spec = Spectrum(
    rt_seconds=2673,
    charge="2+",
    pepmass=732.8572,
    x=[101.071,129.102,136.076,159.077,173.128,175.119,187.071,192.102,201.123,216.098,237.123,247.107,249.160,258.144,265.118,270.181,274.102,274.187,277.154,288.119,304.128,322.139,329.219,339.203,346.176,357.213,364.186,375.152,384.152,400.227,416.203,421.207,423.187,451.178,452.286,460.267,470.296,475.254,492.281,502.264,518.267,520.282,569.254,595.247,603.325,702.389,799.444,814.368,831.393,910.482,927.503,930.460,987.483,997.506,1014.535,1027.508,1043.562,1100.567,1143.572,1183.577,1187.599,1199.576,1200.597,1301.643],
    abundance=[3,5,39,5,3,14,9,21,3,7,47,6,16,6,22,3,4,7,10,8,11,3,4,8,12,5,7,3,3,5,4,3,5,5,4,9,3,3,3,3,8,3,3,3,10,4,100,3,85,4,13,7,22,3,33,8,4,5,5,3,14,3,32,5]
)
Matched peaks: 175.12 y1+ +R, 274.19 y2+ +V, 460.27 y3+ +W, 702.39 y5+ +IE, 799.44 y6+ +P, 400.23 y6++, 927.50 y7+ +Q, 1014.54 y8+ +S, 1143.57 y9+ +E, 1200.60 y10+ +G, 1301.64 y11+ +T, 265.12 b2+ +YT, 322.14 b3+ +G, 451.18 b4+ +E, 910.48 y7-NH3+, 997.51 y8-NH3+, 1183.58 y10-NH3+, 247.11 b2-H2O+, 304.13 b3-H2O+, 237.12 a2+, 423.19 a4+, 159.08 internal-TG, 187.07 internal-GE, 216.10 internal-SQ, 274.10 internal-GES, 288.12 internal-TGE, 339.20 internal-QPI, 375.15 internal-TGES, 101.07 Imm-Q, 136.08 Imm-Y
Top candidate: YTGESQPIEWVR
Match confidence: 99%
Precursor error: -3.2 ppm | Share of listed intensity explained: 59% | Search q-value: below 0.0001 | Protein: Cytochrome C (CJ263_04265, A0A223V3V4) | Protein positions: 353-364 | Measured neutral mass: 1463.700 Da | Stretches of unproven order: I8-E9
Looks chimeric with: IYSLGVPTDQTNR, charge 2, m/z 732.38; its peaks: 277.15 b2+, 364.19 b3+, 518.27 y4+, 831.39 y7+, 930.46 y8+, 987.48 y9+, 1100.57 y10+, 1187.60 y11+

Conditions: The analysed material came from Maribacter sp. MAR_2009_72. Recorded for this sample: strain: MAR_2009_72 (DSM 29384); material: cells; medium: HaHa_100V with 0.3 g/L casamino acids; treatment: galactose; dose: 2 g/L; time: harvest at OD600 0.25. For digestion, trypsin was used. Fragmentation was carried out by HCD, with Q Exactive HF as the instrument.